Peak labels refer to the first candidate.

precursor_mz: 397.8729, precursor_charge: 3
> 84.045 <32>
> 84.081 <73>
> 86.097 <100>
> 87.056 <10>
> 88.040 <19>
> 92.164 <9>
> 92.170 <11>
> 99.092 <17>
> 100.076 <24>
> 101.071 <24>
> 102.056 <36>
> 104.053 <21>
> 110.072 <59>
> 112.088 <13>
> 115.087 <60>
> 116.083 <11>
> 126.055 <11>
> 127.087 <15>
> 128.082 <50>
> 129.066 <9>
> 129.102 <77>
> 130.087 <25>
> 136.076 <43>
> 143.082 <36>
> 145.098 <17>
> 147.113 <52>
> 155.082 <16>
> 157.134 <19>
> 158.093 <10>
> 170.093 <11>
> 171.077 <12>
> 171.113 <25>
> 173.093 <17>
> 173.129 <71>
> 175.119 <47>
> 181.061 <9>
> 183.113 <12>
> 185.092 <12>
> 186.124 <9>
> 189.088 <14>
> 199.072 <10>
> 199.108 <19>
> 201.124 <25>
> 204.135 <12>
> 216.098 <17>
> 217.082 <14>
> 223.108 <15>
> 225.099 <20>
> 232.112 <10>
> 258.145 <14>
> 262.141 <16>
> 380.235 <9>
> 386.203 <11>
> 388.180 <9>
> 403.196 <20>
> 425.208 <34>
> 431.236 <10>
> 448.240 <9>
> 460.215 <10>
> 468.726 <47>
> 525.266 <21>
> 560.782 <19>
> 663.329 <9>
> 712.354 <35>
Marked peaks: {"175.12": "y1", "431.24": "y3", "712.35": "y6", "425.21": "y7++", "468.73": "y8++", "525.27": "y9++", "560.78": "y10++", "143.08": "b2", "158.09": "y1-NH3", "460.22": "y8-NH3++", "115.09": "a2", "84.05": "imm(Q-NH3)", "86.10": "imm(L/I)", "101.07": "imm(Q)", "110.07": "imm(H)", "112.09": "imm(R-NH3)"}
Best candidate: AALSHGSHQQR
Conf.: confident
Mods: none
Elemental formula: C48H78N20O16
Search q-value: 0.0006
Neutral mass: 1190.597 Da

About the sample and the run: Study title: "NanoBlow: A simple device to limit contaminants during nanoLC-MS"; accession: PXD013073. The sample material stems from Mus musculus. Experimental condition: material: brain tryptic digest; dose: 500 ng peptide injected. Proteolysis was carried out with trypsin. Which instrument and fragmentation? Q Exactive and HCD.